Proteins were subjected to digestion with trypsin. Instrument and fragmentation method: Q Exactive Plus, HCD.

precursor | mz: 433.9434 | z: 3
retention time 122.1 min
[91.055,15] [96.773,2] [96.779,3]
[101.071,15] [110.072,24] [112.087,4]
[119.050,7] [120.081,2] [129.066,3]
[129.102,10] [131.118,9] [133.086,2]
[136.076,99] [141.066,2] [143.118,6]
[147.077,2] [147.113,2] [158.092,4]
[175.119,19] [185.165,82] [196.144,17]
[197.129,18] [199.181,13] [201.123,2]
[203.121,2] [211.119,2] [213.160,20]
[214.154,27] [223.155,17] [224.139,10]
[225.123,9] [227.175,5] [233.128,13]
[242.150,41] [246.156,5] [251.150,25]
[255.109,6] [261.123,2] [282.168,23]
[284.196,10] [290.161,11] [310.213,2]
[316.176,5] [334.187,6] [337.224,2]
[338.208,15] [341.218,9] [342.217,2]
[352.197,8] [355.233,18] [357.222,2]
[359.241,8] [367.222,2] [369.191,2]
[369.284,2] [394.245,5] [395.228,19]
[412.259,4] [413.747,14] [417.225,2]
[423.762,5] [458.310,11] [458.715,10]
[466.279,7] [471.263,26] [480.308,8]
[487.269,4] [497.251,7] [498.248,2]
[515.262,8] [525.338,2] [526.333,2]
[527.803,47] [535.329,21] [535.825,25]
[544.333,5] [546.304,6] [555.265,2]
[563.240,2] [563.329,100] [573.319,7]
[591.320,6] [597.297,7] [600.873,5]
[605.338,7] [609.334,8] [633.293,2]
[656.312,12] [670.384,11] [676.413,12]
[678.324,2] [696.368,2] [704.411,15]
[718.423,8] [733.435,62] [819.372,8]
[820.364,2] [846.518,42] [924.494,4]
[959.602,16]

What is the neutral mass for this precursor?
In daltons, 1298.808, from (m/z − 1.00728) × 3.

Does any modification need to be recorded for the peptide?
No, nothing to report.

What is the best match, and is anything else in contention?
VLQLLGLPYRK
P(correct): 0.99

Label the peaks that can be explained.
[(101.071, "immonium Q"), (112.087, "immonium R-NH3"), (129.102, "y1-H2O"), (136.076, "immonium Y"), (147.113, "y1"), (185.165, "a2"), (199.181, "int LL-CO"), (213.160, "b2"), (214.154, "int LQ-CO"), (227.175, "int LL"), (233.128, "int PY-CO"), (242.150, "int LQ"), (261.123, "int PY"), (282.168, "y4 2+"), (284.196, "int LLG"), (341.218, "b3"), (355.233, "int LQL"), (367.222, "y6 2+"), (417.225, "int PYR"), (423.762, "y7 2+"), (466.279, "y3"), (480.308, "y8 2+"), (535.825, "y9-NH3 2+"), (544.333, "y9 2+"), (546.304, "y4-NH3"), (563.329, "y4"), (600.873, "y10 2+"), (676.413, "y5"), (733.435, "y6"), (846.518, "y7"), (959.602, "y8")]

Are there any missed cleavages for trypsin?
n = 1; after R10.